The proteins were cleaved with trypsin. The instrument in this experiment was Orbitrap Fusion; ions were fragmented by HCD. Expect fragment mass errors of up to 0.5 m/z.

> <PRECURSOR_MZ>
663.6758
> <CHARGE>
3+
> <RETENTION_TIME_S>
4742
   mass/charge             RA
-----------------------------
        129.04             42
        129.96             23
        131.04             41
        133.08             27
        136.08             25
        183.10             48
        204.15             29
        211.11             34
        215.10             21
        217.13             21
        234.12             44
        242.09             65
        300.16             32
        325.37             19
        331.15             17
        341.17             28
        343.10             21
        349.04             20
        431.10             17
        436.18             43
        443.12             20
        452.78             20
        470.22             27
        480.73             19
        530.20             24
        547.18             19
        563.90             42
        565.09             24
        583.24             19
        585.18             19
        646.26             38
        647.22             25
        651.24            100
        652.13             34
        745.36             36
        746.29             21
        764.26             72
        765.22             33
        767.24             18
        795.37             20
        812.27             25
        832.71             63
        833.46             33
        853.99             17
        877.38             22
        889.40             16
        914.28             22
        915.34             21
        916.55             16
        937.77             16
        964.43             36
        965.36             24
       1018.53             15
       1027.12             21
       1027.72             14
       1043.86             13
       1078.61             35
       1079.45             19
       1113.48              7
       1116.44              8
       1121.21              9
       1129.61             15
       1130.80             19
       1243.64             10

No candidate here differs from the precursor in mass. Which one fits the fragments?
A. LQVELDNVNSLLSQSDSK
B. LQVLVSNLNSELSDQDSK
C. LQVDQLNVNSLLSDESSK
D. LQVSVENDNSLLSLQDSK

Option A. The number of matched b and y ions is 15 for A, 4 for B, 10 for C and 4 for D.

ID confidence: near certain, 99%
Fragment annotation:
m/z 651.24: y6
m/z 764.26: y7
m/z 242.09: b2
m/z 234.12: y2
m/z 436.18: y4
m/z 129.04: y1-18
m/z 646.26: y12^2+
m/z 964.43: y9
m/z 1078.61: y10
m/z 652.13: y6 isotope
m/z 765.22: y7 isotope
m/z 341.17: b3
m/z 470.22: b4
m/z 965.36: y9 isotope
m/z 877.38: y8
m/z 217.13: y2-17
m/z 349.04: y3
m/z 795.37: b7-17
m/z 1079.45: y10 isotope
m/z 547.18: y5-17
m/z 583.24: b5
m/z 331.15: y3-18